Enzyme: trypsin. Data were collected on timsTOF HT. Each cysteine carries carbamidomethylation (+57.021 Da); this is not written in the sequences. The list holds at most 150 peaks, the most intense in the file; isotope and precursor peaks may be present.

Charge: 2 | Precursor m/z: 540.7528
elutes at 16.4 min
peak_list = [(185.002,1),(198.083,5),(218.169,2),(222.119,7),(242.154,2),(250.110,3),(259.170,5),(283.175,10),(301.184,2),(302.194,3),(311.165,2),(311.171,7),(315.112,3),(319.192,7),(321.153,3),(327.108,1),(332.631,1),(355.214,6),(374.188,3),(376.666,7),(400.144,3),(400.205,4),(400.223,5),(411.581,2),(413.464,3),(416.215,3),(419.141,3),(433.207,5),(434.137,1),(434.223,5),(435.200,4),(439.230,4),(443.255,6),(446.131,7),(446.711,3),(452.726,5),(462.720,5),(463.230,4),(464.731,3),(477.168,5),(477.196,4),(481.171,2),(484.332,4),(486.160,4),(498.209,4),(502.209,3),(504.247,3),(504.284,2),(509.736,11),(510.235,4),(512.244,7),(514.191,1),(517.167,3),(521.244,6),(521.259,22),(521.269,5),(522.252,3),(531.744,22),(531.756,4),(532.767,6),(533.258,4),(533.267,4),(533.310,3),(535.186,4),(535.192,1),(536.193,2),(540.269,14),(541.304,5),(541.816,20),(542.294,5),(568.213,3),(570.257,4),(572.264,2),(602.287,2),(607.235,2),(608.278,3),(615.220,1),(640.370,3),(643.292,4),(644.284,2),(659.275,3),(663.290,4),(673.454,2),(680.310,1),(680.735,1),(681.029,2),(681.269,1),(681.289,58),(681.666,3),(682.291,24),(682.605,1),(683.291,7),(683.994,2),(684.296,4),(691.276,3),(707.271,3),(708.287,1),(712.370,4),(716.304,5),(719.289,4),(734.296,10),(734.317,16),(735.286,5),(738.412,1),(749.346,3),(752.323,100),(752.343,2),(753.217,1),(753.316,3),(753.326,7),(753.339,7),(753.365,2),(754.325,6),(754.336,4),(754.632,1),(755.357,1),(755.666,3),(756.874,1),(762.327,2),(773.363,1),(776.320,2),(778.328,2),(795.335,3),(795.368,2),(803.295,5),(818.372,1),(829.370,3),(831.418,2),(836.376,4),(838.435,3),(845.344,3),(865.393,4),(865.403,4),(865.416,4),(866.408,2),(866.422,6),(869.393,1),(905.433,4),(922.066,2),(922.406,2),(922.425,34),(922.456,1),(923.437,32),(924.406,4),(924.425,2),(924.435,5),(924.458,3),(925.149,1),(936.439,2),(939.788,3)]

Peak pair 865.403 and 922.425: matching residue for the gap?
Subtraction gives 57.022, which matches the residue mass of glycine (G) (57.021).

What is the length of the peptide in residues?
A total of 11 residues.

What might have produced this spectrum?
{"GTGLACSDTAK": 0.99}

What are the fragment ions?
198.083 -> b3-H2O, 301.184 -> y3-H2O, 311.171 -> b4-H2O, 319.192 -> y3, 332.631 -> y6-NH3 2+, 376.666 -> y7 2+, 400.223 -> b5, 416.215 -> y4-H2O, 433.207 -> y8 2+, 434.223 -> y4, 512.244 -> y10 2+, 521.259 -> y5, 531.744 -> prec-H2O 2+, 681.289 -> y6, 682.291 -> y6 13C, 683.291 -> y6 13C2, 684.296 -> y6 13C3, 734.317 -> y7-H2O, 735.286 -> y7-NH3, 752.323 -> y7, 845.344 -> b9-H2O, 865.403 -> y8, 866.408 -> y8 13C, 922.425 -> y9

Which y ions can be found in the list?
y3, y4, y5, y6, y7, y8, y9 and y10.

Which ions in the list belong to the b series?
b5.